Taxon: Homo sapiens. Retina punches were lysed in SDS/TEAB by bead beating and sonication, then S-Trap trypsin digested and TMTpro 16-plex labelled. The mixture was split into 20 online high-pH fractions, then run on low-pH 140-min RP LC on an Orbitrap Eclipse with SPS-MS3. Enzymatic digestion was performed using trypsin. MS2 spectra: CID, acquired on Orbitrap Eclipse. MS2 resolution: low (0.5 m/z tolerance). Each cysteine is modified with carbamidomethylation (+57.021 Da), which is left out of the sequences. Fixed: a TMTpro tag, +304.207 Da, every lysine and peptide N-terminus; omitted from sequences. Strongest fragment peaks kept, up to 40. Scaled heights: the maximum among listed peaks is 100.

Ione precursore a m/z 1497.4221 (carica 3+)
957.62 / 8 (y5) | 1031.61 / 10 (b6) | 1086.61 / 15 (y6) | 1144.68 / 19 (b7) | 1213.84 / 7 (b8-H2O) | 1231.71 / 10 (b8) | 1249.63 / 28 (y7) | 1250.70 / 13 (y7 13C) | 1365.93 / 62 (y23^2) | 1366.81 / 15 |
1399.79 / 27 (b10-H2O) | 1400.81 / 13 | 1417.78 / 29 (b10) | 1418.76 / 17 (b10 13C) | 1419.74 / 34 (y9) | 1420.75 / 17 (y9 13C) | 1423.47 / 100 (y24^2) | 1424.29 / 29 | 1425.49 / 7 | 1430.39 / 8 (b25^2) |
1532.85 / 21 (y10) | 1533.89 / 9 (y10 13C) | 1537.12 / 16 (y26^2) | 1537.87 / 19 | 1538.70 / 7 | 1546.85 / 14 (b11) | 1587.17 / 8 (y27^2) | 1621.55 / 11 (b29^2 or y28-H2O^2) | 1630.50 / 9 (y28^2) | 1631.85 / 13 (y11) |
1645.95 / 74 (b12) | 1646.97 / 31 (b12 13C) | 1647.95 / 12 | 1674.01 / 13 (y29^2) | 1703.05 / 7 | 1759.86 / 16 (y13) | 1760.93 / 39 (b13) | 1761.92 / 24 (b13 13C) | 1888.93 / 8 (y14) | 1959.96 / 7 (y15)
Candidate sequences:
* QIQDLELSSVEVDPCGDAQAAAEGAVLGLYEYDDLK	98%
Mass error: +2.3 ppm
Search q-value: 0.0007
Protein: Cytosol aminopeptidase (LAP3, P28838)
Protein positions: 131-166
Species: Homo sapiens
Observed mass: 4489.244 Da